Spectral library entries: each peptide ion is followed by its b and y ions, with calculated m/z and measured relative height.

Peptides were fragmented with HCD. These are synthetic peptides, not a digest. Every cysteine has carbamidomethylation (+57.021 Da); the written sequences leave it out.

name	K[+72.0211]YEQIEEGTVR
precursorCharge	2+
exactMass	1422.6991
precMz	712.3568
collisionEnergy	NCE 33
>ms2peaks
[175.119,23%](y1) [432.257,22%](y4) [561.299,31%](y5) [621.288,14%](b4) [690.342,99%](y6)
[803.426,100%](y7)

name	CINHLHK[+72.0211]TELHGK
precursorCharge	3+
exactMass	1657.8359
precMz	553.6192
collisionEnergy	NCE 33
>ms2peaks
[204.134,65%](y2) [341.193,60%](y3) [583.320,31%](y5) [636.346,27%](y10 2+) [684.367,70%](y6)
[693.368,100%](y11 2+) [884.484,38%](y7) [1021.543,34%](y8)

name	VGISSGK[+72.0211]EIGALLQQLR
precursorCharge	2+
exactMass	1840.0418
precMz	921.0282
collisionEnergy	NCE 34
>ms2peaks
[157.097,6%](b2) [175.119,31%](y1) [270.181,6%](b3) [288.203,7%](y2) [357.213,6%](b4)
[416.262,18%](y3) [444.245,2%](b5) [501.267,3%](b6) [544.320,17%](y4) [657.404,22%](y5)
[701.383,4%](b7) [713.401,2%](b14 2+) [770.488,18%](y6) [777.430,3%](b15 2+) [830.425,5%](b8)
[841.525,18%](y7) [898.547,100%](y8) [943.509,4%](b9) [1000.531,2%](b10) [1011.631,50%](y9)
[1071.568,3%](b11) [1140.674,56%](y10) [1184.652,3%](b12) [1340.790,13%](y11) [1397.811,26%](y12)
[1484.843,25%](y13) [1553.853,2%](b15) [1571.875,16%](y14)

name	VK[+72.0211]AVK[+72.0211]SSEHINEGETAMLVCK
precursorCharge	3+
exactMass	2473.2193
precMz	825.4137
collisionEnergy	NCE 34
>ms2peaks
[147.113,22%](y1) [300.192,100%](b2) [371.229,98%](b3) [470.297,9%](b4) [555.793,4%](b9 2+)
[670.413,3%](b5) [762.389,3%](b13 2+) [826.910,9%](b14 2+) [877.434,3%](b15 2+) [1008.485,4%](y9)
[1137.528,7%](y10)

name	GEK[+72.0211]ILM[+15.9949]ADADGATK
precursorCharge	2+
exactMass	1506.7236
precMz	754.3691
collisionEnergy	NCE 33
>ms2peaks
[147.113,5%](y1) [187.071,6%](b2) [248.160,8%](y2) [319.198,2%](y3) [376.219,24%](y4)
[387.187,100%](b3) [491.246,9%](y5) [500.271,12%](b4) [562.283,16%](y6) [613.356,2%](b5)
[661.337,2%](y12 2+) [677.310,13%](y7) [748.347,27%](y8) [895.383,30%](y9) [1008.467,48%](y10)
[1121.551,20%](y11) [1321.667,2%](y12)

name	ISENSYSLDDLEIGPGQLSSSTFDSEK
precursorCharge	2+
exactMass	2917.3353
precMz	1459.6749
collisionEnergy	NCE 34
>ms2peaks
[147.113,19%](y1) [276.155,20%](y2) [330.166,100%](b3) [987.427,18%](y9) [1100.511,29%](y10)
[1439.665,46%](y14)

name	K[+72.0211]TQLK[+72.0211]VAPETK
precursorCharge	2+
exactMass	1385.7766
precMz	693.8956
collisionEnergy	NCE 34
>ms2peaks
[147.113,27%](y1) [248.160,36%](y2) [302.171,21%](b2) [430.230,29%](b3) [474.256,100%](y4)
[543.314,17%](b4) [545.293,47%](y5) [644.361,29%](y6) [743.430,5%](b5) [844.477,36%](y7)
[957.562,22%](y8) [1085.620,23%](y9) [1186.668,10%](y10)

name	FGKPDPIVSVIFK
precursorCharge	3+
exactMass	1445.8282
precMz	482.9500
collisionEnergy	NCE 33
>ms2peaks
[147.113,49%](y1) [273.140,17%](b5 2+) [294.181,100%](y2) [321.666,47%](b6 2+) [407.265,43%](y3)
[430.245,19%](b4) [506.334,18%](y4) [545.272,57%](b5) [593.366,78%](y5) [642.325,91%](b6)
[692.434,94%](y6) [755.409,59%](b7)